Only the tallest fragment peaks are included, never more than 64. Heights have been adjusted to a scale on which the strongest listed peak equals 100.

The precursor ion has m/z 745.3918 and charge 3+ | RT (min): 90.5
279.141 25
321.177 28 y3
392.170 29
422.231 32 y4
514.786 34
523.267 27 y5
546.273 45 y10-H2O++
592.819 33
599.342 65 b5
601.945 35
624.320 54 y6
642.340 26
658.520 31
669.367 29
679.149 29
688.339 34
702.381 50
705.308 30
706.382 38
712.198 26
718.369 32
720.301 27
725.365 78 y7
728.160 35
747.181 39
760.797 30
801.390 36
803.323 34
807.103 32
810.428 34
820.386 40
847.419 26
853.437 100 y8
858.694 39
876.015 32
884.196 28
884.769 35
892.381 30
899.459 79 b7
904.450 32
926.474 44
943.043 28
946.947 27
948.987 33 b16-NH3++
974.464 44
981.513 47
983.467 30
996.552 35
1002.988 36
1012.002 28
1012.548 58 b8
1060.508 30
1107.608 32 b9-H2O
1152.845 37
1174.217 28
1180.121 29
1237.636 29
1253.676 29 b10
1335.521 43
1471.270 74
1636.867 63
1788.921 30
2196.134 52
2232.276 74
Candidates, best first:
#1 [Formyl]-VLETKWNLLQQQTTTTSSK: possible
#2 VLETK[Formyl]WNLLQQQTTTTSSK: unlikely
These differ only in where the modification sits.

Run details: Organism: Homo sapiens. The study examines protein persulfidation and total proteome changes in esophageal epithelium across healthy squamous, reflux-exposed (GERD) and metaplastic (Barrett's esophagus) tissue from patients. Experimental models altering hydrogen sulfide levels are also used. The sample: material: esophageal biopsy. The protease used was trypsin. The measurements were made on timsTOF Pro 2.